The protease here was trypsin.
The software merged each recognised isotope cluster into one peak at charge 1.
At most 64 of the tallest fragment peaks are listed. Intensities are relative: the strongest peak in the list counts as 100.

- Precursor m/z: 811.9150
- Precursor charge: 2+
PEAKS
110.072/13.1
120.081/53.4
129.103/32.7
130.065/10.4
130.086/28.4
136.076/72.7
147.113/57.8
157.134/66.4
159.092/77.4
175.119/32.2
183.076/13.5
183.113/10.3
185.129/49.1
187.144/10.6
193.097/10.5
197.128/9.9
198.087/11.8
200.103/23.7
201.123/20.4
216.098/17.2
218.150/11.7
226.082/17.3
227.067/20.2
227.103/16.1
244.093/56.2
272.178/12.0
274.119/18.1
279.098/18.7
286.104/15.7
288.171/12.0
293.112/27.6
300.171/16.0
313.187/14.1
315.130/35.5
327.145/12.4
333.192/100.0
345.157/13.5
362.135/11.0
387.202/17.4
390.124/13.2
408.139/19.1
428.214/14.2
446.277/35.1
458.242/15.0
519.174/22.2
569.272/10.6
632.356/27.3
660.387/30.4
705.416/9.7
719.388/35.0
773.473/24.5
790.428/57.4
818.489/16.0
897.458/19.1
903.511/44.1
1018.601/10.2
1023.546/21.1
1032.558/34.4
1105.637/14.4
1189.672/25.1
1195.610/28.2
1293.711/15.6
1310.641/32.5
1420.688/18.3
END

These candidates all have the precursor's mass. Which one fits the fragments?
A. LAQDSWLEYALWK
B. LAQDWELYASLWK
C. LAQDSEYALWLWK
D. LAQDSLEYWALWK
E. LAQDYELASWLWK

Choice E (LAQDYELASWLWK). The matched b and y ions number 8 for A, 8 for B, 9 for C, 8 for D and 13 for E.

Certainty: 0.99
Peak labels: 147.11 y1 +K, 333.19 y2 +W, 446.28 y3 +L, 632.36 y4 +W, 719.39 y5 +S, 790.43 y6 +A, 903.51 y7 +L, 1032.56 y8 +E, 1195.61 y9 +Y, 1310.64 y10 +D, 185.13 b2 +LA, 313.19 b3 +Q, 428.21 b4 +D, 129.10 y1-18, 130.09 y1-17, 387.20 y6-17^2+, 1420.69 y11-18, 157.13 a2, 200.10 internal-AQ, 216.10 internal-QD-28, 244.09 internal-QD, 272.18 internal-WL-28, 274.12 internal-SW, 279.10 internal-DY, 293.11 internal-YE, 300.17 internal-WL, 315.13 internal-AQD, 327.15 internal-ASW-18, 345.16 internal-ASW, 408.14 internal-DYE, 458.24 internal-LASW, 136.08 immonium Y, 159.09 immonium W